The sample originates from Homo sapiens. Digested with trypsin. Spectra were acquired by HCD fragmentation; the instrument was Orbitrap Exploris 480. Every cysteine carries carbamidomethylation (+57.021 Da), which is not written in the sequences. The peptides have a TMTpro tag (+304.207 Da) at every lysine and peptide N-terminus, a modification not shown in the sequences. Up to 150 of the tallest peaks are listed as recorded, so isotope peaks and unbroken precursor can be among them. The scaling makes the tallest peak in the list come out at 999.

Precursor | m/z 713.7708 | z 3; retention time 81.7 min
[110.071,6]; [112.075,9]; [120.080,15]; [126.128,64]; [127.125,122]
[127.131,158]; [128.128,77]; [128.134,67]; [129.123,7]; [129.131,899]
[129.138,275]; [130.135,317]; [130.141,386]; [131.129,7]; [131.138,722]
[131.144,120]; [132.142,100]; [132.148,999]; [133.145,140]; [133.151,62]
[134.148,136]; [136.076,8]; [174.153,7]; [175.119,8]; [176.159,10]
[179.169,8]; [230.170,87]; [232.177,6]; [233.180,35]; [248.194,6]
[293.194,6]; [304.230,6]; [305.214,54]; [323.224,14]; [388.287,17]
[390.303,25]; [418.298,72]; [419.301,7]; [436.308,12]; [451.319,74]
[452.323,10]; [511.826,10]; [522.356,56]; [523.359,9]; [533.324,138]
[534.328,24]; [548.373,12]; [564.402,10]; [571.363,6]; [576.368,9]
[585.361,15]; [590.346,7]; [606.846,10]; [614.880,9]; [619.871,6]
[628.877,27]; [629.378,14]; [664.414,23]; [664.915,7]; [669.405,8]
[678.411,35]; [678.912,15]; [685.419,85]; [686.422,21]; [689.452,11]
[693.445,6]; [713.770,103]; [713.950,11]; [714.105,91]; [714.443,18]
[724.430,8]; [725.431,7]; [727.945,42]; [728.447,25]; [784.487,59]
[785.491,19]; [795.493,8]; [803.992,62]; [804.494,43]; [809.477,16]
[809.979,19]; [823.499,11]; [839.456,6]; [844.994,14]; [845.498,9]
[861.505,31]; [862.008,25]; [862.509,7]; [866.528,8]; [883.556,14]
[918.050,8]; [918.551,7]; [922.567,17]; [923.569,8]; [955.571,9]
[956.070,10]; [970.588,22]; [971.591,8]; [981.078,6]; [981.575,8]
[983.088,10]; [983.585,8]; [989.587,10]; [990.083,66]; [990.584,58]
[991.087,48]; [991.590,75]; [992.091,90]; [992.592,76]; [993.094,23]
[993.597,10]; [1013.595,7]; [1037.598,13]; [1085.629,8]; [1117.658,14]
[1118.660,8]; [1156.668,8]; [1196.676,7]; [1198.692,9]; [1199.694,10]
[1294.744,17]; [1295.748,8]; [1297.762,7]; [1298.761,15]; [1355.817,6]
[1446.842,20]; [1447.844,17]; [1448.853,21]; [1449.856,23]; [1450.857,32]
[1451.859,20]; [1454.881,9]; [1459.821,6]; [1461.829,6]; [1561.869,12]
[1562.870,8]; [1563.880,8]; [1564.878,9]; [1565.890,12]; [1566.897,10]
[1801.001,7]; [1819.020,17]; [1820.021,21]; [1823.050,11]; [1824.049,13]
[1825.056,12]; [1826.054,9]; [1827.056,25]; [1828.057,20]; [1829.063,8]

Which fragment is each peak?
mz,ion
132.148,tag reporter
129.131,tag reporter
131.138,tag reporter
130.141,tag reporter
130.135,tag reporter
129.138,tag reporter
127.131,tag reporter
133.145,tag reporter
533.324,b2
134.148,tag reporter
127.125,tag reporter
131.144,tag reporter
713.770,p+++
132.142,tag reporter
714.105,p+++ isotope
685.419,y3
128.128,tag reporter
451.319,y1
418.298,b1
128.134,tag reporter
126.128,tag reporter
133.151,tag reporter
803.992,y9++
784.487,y4
522.356,y2
305.214,tag ion
804.494,y9++ isotope
727.945,b8++
678.411,b7++
861.505,y10++
628.877,b6++
728.447,b8++ isotope
390.303,a1
862.008,y10++ isotope
534.328,b2 isotope
970.588,y6
686.422,y3 isotope
809.979,b9++ isotope
785.491,y4 isotope
714.443,p+++ 2nd isotope
809.477,b9++
585.361,b5++
120.080,Imm-F
678.912,b7++ isotope
1117.658,y7
883.556,y5
629.378,b6++ isotope
844.994,b10++
511.826,b4++
452.323,y1 isotope
845.498,b10++ isotope
1454.881,b8
523.359,y2 isotope
724.430,internal-GKFS
136.076,Imm-Y
1118.660,y7 isotope
669.405,b7-H2O++
971.591,y6 isotope
866.528,y5-NH3
590.346,b3
725.431,internal-GKFS isotope
419.301,b1 isotope
862.509,y10++ 2nd isotope
619.871,b6-H2O++
1355.817,b7

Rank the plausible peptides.
LDGKFSVVYAK, very strong, 99%

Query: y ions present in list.
y1, y2, y3, y4, y5, y6, y7, y9 and y10.

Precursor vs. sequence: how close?
Since the calculated m/z is 713.7713, the error works out to -0.7 ppm.